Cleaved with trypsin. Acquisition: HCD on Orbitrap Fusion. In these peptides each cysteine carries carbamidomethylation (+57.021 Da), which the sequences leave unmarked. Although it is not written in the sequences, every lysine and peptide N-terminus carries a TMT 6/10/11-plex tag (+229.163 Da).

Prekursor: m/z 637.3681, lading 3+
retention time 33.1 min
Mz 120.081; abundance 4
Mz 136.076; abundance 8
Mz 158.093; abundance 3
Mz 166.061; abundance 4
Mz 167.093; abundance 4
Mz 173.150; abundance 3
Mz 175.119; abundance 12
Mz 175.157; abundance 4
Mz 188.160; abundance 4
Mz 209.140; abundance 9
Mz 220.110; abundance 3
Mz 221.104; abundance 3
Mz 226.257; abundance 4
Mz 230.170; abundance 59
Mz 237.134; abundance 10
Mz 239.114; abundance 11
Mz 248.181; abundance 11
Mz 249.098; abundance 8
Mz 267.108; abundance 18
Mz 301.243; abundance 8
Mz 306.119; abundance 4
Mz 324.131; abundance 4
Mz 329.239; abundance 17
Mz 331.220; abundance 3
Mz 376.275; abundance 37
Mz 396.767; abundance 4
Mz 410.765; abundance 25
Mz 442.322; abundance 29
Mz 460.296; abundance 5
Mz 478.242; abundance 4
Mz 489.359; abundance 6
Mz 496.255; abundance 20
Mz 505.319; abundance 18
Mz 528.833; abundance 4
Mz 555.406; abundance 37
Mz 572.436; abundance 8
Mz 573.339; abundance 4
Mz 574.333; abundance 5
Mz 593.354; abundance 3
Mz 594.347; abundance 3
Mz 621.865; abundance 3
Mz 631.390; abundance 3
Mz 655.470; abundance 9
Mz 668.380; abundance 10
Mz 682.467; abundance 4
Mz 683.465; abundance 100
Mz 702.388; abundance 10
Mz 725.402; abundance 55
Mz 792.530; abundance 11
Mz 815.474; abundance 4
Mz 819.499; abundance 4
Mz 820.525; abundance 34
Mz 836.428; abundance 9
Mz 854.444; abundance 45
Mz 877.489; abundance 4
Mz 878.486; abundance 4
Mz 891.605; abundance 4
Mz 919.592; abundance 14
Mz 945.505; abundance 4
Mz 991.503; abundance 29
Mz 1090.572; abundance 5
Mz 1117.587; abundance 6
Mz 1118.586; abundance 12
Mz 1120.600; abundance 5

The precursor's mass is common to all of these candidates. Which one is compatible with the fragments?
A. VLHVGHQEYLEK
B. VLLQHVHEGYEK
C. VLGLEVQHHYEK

B: VLLQHVHEGYEK. Matched b and y ions by option: 4 for A, 19 for B and 6 for C.

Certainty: confident
Peaks accounted for: 136.076 -> imm(Y), 209.140 -> HV-CO internal, 230.170 -> whole tag, 237.134 -> HV internal, 239.114 -> HE-CO internal, 249.098 -> HE-H2O internal, 267.108 -> HE internal, 301.243 -> a1+, 306.119 -> HEG-H2O internal, 324.131 -> HEG internal, 329.239 -> b1+, 376.275 -> y1+, 410.765 -> b5++, 442.322 -> b2+, 460.296 -> b6++, 496.255 -> y6++, 505.319 -> y2+, 528.833 -> b7++, 555.406 -> b3+, 593.354 -> b8++, 621.865 -> b9++, 655.470 -> a4+, 668.380 -> y3+, 683.465 -> b4+, 725.402 -> y4+, 792.530 -> a5+, 820.525 -> b5+, 836.428 -> y5-H2O+, 854.444 -> y5+, 919.592 -> b6+, 991.503 -> y6+, 1090.572 -> y7+